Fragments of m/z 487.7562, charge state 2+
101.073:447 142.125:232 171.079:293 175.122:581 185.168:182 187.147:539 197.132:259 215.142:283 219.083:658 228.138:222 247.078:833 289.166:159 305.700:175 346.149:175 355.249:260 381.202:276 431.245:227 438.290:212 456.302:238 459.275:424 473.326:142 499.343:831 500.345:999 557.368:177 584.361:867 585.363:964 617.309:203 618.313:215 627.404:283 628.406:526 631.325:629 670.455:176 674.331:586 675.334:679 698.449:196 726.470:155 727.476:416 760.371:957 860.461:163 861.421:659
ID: ITEGDGINR
Probability: 99%
Molecular formula: C39H67N13O16
Calculated monoisotopic mass: 973.4829 Da
Precursor mass error: +15.3 ppm
Share of listed intensity explained: 27%
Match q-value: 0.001
Taxon: Brochothrix thermosphacta
Measured neutral mass: 973.498 Da
Peak annotations: 175.122 y1, 187.147 a2, 197.132 b2-H2O, 215.142 b2, 289.166 y2, 459.275 y4, 631.325 y6, 760.371 y7, 861.421 y8
Likely interfering peptide: RVVTQLSGGEQQR (3+), giving 355.249 b3, 431.245 y3, 456.302 b4, 584.361 b5, 617.309 y5, 674.331 y6

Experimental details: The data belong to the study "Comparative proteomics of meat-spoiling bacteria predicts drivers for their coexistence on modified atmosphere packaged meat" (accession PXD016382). Conditions of this sample: material: bacterial cells; medium: meat simulation medium; time: exponential growth phase. The digestion used trypsin. Instrument and fragmentation method: Q Exactive HF-X, HCD.